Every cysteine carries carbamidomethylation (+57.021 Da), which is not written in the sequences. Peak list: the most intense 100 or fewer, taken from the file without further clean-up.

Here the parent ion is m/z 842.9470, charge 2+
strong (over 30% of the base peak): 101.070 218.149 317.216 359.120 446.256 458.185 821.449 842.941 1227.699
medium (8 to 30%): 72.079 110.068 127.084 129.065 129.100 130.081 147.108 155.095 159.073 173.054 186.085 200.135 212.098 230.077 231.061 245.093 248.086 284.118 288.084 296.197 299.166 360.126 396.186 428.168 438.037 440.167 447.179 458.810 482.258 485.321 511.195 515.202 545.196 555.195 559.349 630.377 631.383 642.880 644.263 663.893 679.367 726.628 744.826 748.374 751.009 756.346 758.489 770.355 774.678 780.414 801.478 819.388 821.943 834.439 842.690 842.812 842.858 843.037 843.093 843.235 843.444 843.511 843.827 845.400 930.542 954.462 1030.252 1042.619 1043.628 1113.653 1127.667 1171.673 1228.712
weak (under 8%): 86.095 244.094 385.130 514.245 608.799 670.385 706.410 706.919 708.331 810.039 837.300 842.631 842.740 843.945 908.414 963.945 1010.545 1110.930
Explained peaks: y2 +AK 218.15; y3 +V 317.22; y4 +E 446.26; y5 +I 559.35; y6 +A 630.38; y7 +K(carb) 801.48; y9 +IQ 1042.62; y10 +A 1113.65; y12 +GG 1227.70; y13²⁺ +V 663.89; b2 +DD 231.06; b3 +Q 359.12; b4 +V 458.19; b5 +G 515.20; b8 +GAI 756.35; y1-H2O 129.10; b4-H2O 440.17; b6-NH3 555.20; precursor-NH3²⁺ 834.44; precursor²⁺ 842.94; internal GGA 186.09; immonium V 72.08; immonium L/I 86.10; immonium Q 101.07; b3 isotope 360.13; y6 isotope 631.38; y9 isotope 1043.63; y12 isotope 1228.71
First choice: DDQVGGAIQK(carb)AIEVAK (90%)
PTMs: carbamylation on K10; Molecular formula: C71H121N21O26; Precursor error: +0.2 ppm; Explained intensity: 48%; Bonds covered: 13 of 15; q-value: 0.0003

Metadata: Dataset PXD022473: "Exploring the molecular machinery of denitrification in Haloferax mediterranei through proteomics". Material from Haloferax mediterranei ATCC 33500 was analysed. For digestion, trypsin was used. Fragmentation = CID.